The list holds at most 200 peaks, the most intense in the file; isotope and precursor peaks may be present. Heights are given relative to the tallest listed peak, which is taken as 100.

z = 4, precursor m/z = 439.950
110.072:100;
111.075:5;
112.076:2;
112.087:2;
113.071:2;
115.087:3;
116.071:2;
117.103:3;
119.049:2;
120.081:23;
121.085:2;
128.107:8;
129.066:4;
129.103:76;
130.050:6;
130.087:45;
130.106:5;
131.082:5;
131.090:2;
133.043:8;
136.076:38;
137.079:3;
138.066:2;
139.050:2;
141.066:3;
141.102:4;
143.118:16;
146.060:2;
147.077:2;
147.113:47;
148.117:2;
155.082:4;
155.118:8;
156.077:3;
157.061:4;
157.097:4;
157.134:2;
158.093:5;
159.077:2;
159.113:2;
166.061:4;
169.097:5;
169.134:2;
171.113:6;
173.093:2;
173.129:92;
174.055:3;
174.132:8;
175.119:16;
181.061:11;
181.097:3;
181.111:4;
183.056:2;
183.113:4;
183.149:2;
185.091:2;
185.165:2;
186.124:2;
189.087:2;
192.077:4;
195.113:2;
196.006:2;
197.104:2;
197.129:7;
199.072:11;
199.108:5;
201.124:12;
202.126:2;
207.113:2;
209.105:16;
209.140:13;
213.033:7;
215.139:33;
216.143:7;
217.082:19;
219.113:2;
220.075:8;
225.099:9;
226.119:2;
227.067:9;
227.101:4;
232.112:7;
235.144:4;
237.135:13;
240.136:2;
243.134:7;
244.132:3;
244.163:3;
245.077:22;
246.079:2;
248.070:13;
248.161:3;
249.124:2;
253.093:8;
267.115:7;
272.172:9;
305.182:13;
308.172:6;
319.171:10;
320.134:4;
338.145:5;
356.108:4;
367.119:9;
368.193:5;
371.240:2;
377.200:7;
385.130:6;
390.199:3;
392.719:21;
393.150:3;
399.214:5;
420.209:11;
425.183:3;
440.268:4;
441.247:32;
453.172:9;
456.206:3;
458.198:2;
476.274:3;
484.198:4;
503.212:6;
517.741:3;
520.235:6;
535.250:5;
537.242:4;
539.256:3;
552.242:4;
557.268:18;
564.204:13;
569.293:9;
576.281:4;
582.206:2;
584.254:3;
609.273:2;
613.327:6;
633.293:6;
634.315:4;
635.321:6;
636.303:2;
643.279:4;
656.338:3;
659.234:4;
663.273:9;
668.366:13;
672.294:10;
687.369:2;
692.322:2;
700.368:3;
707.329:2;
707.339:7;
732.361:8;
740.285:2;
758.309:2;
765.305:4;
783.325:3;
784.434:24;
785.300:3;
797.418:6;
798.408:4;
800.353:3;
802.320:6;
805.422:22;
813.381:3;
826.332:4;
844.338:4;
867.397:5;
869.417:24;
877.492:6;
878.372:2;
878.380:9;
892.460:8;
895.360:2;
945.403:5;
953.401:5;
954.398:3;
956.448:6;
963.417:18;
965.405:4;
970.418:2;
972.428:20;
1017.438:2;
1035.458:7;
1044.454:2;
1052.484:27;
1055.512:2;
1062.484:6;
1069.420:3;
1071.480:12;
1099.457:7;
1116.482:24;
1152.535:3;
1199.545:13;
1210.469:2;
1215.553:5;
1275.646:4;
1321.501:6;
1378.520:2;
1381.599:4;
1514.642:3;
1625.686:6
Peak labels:
m/z 147.113: y1
m/z 248.161: y2
m/z 305.182: y3
m/z 420.209: y4
m/z 557.268: y5
m/z 672.294: y6
m/z 800.353: y7
m/z 963.417: y8
m/z 1062.484: y9
m/z 1199.545: y10
m/z 1514.642: y13
m/z 243.134: b2
m/z 129.103: y1-H2O
m/z 130.087: y1-NH3
m/z 116.071: y2-NH3++
m/z 539.256: y5-H2O
m/z 783.325: y7-NH3
m/z 945.403: y8-H2O
m/z 1625.686: y14-H2O
m/z 215.139: a2
m/z 308.172: int(AHV)
m/z 320.134: int(EAH-H2O)
m/z 338.145: int(EAH)
m/z 453.172: int(DEAH)
m/z 110.072: imm H
m/z 136.076: imm Y
m/z 111.075: imm H M+1
m/z 130.106: y1-H2O M+1
m/z 131.090: y1-NH3 M+1
m/z 137.079: imm Y M+1
m/z 148.117: y1 M+1
m/z 216.143: a2 M+1
Peptide call: LEDEAHVYQDHDGTK
Reliability: 0.99
Chemical formula: C74H109N21O29
Explained intensity: 32%
Observed mass: 1755.771 Da

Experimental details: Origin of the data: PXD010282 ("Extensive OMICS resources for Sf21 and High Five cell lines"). The study covers Spodoptera frugiperda and Trichoplusia ni. Experimental condition: strain: Sf21; material: cells; extract: tryptic peptides, high pH reversed-phase prefractionated; method: MaxQuant Andromeda peak list, HCD FTMS. Digested with trypsin. Note that fragments of known charge are reported as if singly charged.